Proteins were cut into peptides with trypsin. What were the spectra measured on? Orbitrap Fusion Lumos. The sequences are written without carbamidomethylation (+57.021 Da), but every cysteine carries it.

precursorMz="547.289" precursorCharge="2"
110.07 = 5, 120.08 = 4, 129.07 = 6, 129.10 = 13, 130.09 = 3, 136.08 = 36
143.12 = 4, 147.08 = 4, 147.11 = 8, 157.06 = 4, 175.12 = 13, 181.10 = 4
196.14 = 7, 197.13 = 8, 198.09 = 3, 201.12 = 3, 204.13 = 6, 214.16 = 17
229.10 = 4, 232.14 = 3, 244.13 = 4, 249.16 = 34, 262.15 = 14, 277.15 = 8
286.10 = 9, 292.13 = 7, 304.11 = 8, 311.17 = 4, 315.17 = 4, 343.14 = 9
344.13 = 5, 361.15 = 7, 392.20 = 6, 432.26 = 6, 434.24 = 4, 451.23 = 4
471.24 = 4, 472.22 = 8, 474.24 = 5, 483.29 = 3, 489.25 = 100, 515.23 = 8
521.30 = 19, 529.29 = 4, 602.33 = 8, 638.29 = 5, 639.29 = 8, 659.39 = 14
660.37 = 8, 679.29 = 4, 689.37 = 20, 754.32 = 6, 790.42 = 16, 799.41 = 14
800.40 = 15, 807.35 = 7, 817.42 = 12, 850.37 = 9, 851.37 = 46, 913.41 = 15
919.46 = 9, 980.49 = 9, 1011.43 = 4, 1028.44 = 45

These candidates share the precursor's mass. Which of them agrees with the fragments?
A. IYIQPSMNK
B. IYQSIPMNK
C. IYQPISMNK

B (IYQSIPMNK).

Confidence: 0.99
Assignments:
147.11	y1
392.20	y3
489.25	y4
602.33	y5
689.37	y6
817.42	y7
980.49	y8
277.15	b2
129.10	y1-18
130.09	y1-17
244.13	y2-17
471.24	y4-18
472.22	y4-17
799.41	y7-18
800.40	y7-17
474.24	b4-18
249.16	a2
201.12	internal SI
229.10	internal PM
292.13	internal YQ
343.14	internal PMN
136.08	immonium Y